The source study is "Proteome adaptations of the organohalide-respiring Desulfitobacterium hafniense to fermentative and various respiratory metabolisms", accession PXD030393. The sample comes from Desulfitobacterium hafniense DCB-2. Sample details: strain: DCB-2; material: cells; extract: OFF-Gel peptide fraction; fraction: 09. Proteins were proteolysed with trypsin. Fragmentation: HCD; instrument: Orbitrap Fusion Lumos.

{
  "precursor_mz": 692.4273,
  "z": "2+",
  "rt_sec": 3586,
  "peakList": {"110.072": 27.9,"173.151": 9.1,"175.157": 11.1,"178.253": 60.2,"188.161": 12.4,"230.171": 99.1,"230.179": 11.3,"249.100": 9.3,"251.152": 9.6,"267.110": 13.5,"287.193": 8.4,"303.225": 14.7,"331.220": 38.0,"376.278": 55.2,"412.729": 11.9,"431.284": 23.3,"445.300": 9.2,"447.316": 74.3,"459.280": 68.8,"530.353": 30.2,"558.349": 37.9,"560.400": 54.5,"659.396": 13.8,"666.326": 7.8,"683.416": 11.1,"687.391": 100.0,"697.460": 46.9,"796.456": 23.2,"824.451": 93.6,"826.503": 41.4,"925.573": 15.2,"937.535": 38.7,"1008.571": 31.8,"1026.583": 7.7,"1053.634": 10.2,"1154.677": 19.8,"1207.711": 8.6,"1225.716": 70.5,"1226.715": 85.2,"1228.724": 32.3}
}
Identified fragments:
376.278,y1+ +K[TMT6plex]
447.316,y2+ +A
560.400,y3+ +L
697.460,y4+ +H
826.503,y5+ +E
925.573,y6+ +V
1053.634,y7+ +Q
331.220,b1+ +[TMT6plex]-T
459.280,b2+ +Q
558.349,b3+ +V
687.391,b4+ +E
824.451,b5+ +H
412.729,b5++
937.535,b6+ +L
1008.571,b7+ +A
303.225,a1+
431.284,a2+
530.353,a3+
659.396,a4+
796.456,a5+
683.416,p-H2O++
249.100,int EH-H2O
251.152,int HL
267.110,int EH
110.072,immonium H
230.171,cleaved tag
Matches: {"[TMT6plex]-TQVEHLAK[TMT6plex]": "99%"}
Modifications: a TMT 6/10/11-plex tag on the N-terminus and a TMT 6/10/11-plex tag on K8 | Calculated mass: 1382.8287 Da | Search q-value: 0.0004 | From protein: Replication restart protein PriA (priA, B8FS82) | Species: Desulfitobacterium hafniense | Measured neutral mass: 1382.840 Da